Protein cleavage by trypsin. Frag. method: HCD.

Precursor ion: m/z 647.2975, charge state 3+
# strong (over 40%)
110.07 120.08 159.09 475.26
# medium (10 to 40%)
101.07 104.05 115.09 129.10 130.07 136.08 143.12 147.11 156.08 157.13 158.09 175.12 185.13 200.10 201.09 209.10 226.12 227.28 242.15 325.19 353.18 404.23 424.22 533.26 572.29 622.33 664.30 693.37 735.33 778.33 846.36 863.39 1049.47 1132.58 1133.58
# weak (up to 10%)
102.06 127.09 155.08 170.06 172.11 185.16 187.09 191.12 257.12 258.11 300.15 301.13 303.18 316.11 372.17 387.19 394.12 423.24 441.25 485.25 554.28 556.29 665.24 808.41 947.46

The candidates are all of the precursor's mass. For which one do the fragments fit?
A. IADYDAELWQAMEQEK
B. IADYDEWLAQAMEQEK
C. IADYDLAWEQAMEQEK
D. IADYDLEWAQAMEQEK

A: IADYDAELWQAMEQEK.

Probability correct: 99%
Ions assigned: 159.09 = imm(W); 735.33 = y6; 101.07 = imm(Q); 136.08 = imm(Y); 664.30 = y5; 157.13 = a2; 104.05 = imm(M); 846.36 = y7-NH3; 185.13 = b2; 147.11 = y1; 778.33 = b7; 863.39 = y7; 129.10 = y1-H2O; 533.26 = y4; 1049.47 = y8; 300.15 = b3; 102.06 = imm(E); 387.19 = y3-NH3; 394.12 = int DYD; 316.11 = int DAE